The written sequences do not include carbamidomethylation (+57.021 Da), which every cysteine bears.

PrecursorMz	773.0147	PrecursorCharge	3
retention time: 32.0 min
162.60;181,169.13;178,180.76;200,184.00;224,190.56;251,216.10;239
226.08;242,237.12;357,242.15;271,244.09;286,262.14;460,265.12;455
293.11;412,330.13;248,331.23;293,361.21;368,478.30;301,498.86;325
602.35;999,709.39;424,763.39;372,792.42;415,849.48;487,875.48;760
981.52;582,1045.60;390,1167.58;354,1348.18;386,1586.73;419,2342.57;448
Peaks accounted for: 216.10 = a2, 226.08 = b2-H2O, 242.15 = internal AGL, 244.09 = b2, 262.14 = y2, 361.21 = y3, 602.35 = y6, 875.48 = y8, 1167.58 = y10, 1586.73 = y14-NH3
Best match: DQDQNIDGYTYELCAGLVDK
Conf.: strong
Competing matches: -
Formula: C98H149N25O38S
Calculated monoisotopic mass: 2316.0216 Da
Share of listed intensity explained: 39%
Bonds covered: 6 of 19
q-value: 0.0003

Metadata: Conditions of this sample: organism: Helicobacter pylori. Enzyme used for proteolysis: trypsin.